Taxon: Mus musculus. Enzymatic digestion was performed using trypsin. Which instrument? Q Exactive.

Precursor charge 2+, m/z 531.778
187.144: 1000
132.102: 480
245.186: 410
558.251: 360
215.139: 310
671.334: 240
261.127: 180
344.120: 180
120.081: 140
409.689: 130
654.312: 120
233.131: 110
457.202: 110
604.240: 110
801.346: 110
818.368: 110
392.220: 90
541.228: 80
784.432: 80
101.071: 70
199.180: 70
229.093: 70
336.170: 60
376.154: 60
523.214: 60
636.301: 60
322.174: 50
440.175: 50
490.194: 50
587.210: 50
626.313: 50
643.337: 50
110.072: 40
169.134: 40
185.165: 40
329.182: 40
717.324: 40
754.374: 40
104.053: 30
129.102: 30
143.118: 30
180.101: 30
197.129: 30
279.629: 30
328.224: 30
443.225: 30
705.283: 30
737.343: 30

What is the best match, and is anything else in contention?
TLNNDIM[+15.9949]LI 0.85 / TLNNDIM[+15.9949]LL 0.15
Leucine and isoleucine cannot be told apart here.

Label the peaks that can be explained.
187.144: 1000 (a2+)
132.102: 480 (y1+)
245.186: 410 (y2+)
558.251: 360 (b5+)
215.139: 310 (b2+)
671.334: 240 (b6+)
261.127: 180 (IM[+15.9949] internal)
344.120: 180 (NND internal)
120.081: 140 (unassigned)
409.689: 130 (unassigned)
654.312: 120 (b6-NH3+)
233.131: 110 (IM[+15.9949]-CO internal)
457.202: 110 (LNND internal)
604.240: 110 (unassigned)
801.346: 110 (b7-NH3+)
818.368: 110 (b7+)
392.220: 90 (y3+)
541.228: 80 (b5-NH3+)
784.432: 80 (unassigned)
101.071: 70 (unassigned)
199.180: 70 (unassigned)
229.093: 70 (NN internal)
336.170: 60 (unassigned)
376.154: 60 (DIM[+15.9949] internal)
523.214: 60 (unassigned)
636.301: 60 (unassigned)
322.174: 50 (unassigned)
440.175: 50 (unassigned)
490.194: 50 (NDIM[+15.9949] internal)
587.210: 50 (unassigned)
626.313: 50 (unassigned)
643.337: 50 (a6+)
110.072: 40 (unassigned)
169.134: 40 (unassigned)
185.165: 40 (unassigned)
329.182: 40 (b3+)
717.324: 40 (unassigned)
754.374: 40 (b7-CH4SO+)
104.053: 30 (immonium M)
129.102: 30 (unassigned)
143.118: 30 (unassigned)
180.101: 30 (unassigned)
197.129: 30 (b2-H2O+)
279.629: 30 (unassigned)
328.224: 30 (y3-CH4SO+)
443.225: 30 (b4+)
705.283: 30 (unassigned)
737.343: 30 (unassigned)

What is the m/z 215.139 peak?
The peak at m/z 215.139 comes from b2+, that is, the first 2 residues (TL), charge 1+.

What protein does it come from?
Trypsin-4 (Try4, Q9R0T7), residues 103 to 111 (shared; other genes: 6).

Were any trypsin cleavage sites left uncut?
No missed cleavages.